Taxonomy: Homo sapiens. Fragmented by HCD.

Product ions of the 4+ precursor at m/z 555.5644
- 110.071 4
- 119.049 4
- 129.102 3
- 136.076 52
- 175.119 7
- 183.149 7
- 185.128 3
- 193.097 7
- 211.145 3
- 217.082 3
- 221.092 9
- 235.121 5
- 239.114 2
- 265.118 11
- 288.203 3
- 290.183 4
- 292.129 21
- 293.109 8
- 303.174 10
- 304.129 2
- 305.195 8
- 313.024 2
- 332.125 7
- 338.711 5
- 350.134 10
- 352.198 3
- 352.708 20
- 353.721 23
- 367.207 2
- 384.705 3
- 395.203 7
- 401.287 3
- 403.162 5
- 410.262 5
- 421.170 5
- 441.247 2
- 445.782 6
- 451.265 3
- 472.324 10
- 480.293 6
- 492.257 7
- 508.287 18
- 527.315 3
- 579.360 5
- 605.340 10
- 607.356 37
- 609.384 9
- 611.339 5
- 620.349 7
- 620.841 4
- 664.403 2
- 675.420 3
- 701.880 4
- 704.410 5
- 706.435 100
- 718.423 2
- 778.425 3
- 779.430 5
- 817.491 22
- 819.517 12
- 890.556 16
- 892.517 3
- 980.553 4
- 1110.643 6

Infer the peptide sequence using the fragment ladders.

Precursor record: m/z 555.5644 | charge 4+ | neutral mass 2218.228 Da.

y series, read from the C-terminus, beginning at water plus a proton (19.018):
y1 175.119: +156.101 = R
y2 288.203: +113.084 = L/I
y3 401.287: +113.084 = L/I
y4 472.324: +71.037 = A
y5 609.384: +137.060 = H
y6 706.435: +97.051 = P
y7 819.517: +113.082 = L/I
y8 890.556: +71.039 = A
y10 1110.643: +220.087 = a gap that may be G + Y (this step gives no order)
Gap between the last y ion and the whole peptide (MH+): 1108.59 = residues left unassigned

b ions, from the N-terminus, starting at a proton (1.007):
b? 395.203: +394.196 = residues left unassigned
b? 508.287: +113.084 = L/I
b? 607.356: +99.069 = V
b? 704.410: +97.054 = P
b? 817.491: +113.081 = L/I
b? 980.553: +163.062 = Y

From b 980.553, y 1110.643 and the neutral mass: 129.05 = E

Result: (394.196 Da)LVPLYE(220.087 Da)ALPHALLR, incomplete where a mass is shown. L = Leu or Ile.

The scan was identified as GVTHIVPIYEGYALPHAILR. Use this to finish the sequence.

- GVTH: calculated 394.196, observed 394.196
- GY: calculated 220.085, observed 220.087
Calculated mass 2218.226 Da; observed 2218.228 Da.

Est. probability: 0.99
Fragment matches:
| m/z | ion |
|---|---|
| 175.12 | y1+ |
| 288.20 | y2+ |
| 401.29 | y3+ |
| 472.32 | y4+ |
| 609.38 | y5+ |
| 305.20 | y5++ |
| 706.44 | y6+ |
| 353.72 | y6++ |
| 819.52 | y7+ |
| 410.26 | y7++ |
| 890.56 | y8+ |
| 445.78 | y8++ |
| 527.32 | y9++ |
| 1110.64 | y10+ |
| 620.35 | y11++ |
| 701.88 | y12++ |
| 395.20 | b4+ |
| 508.29 | b5+ |
| 607.36 | b6+ |
| 704.41 | b7+ |
| 352.71 | b7++ |
| 817.49 | b8+ |
| 980.55 | b9+ |
| 611.34 | y11-H2O++ |
| 129.10 | a2+ |
| 367.21 | a4+ |
| 480.29 | a5+ |
| 579.36 | a6+ |
| 183.15 | int. PI-CO |
| 185.13 | int. AL |
| 193.10 | int. GY-CO |
| 211.15 | int. PI |
| 221.09 | int. GY |
| 239.11 | int. TH |
| 292.13 | int. GYA |
| 332.13 | int. YEG-H2O |
| 350.13 | int. YEG |
| 352.20 | int. THI |
| 421.17 | int. EGYA |
| 451.27 | int. VTHI |
| 110.07 | Imm-H |
| 136.08 | Imm-Y |